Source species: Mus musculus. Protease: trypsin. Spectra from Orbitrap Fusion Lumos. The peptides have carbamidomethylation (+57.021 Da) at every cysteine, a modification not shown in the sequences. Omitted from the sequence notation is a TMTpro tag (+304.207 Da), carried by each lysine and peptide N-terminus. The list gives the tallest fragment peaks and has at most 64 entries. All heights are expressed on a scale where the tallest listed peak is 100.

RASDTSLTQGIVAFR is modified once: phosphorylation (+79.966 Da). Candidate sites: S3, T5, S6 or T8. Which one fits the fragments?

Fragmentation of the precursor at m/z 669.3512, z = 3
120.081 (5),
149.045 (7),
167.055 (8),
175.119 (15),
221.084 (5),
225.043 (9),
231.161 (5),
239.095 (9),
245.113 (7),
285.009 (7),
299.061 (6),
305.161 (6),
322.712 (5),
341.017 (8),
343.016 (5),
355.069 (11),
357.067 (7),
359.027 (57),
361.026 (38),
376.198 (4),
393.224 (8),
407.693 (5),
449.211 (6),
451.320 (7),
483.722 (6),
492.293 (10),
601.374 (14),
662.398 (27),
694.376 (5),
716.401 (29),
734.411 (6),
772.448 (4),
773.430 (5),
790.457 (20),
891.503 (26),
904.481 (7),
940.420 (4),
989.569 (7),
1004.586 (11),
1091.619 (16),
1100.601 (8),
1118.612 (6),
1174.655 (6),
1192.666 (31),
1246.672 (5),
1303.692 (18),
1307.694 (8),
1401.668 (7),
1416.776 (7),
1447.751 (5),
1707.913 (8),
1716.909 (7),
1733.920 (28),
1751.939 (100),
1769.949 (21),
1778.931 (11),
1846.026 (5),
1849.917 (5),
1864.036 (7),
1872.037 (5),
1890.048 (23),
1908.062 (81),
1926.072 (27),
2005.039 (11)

The fragment evidence, b4^2 at 407.693, y11 at 1192.666 and y12 at 1307.694, agrees with S3 but not with T5. The evidence from y10 at 1091.619, y11 at 1192.666 and y12 at 1307.694 fits S3 and not S6. A modification at S3 accounts for y8 at 891.503, y10 at 1091.619 and y11 at 1192.666, whereas one at T8 does not. The location is S3: RAS(ph)DTSLTQGIVAFR.

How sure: high
Matched peaks: 1192.67 y11; 716.40 b4-98; 662.40 y6; 891.50 y8; 790.46 y7; 1303.69 b10-98; 1091.62 y10; 175.12 y1; 601.37 b3-98; 1004.59 y9; 492.29 y4; 393.22 y3; 1307.69 y12; 1416.78 b11-98; 1401.67 b10; 904.48 b6-98; 305.16 y2-17; 1118.61 b8-98; 1174.66 y11-18; 449.21 b5-18^2; 407.69 b4^2; 120.08 F immonium; 1246.67 b9-98; 1447.75 y14-98; 231.16 b1^2; 773.43 y7-17; 376.20 y3-17